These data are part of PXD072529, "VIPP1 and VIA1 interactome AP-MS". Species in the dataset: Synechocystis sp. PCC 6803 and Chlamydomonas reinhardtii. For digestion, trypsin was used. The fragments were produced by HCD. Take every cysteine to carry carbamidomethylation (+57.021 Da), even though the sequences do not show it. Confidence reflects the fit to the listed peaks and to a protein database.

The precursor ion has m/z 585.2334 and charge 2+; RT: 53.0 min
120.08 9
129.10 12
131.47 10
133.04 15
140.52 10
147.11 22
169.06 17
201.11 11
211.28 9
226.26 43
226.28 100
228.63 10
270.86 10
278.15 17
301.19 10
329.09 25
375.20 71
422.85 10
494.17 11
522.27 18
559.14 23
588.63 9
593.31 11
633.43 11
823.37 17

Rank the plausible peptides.
EGCDDAFPMK (confidence 99%)

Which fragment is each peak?
y1 147.11, y2 278.15, y3 375.20, y4 522.27, y5 593.31, y7 823.37, y1-H2O 129.10, b2-H2O 169.06, b3-H2O 329.09, b5-H2O 559.14, F immonium 120.08, C(cam) immonium 133.04

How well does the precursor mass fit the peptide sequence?
With a calculated m/z of 585.2337, the error comes to -0.6 ppm.

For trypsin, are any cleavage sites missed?
None were missed.

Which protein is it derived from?
Elongation factor Tu, chloroplastic (CHLRE_12g516200v5, A8JHX9, Chlamydomonas reinhardtii), residues 472 to 481.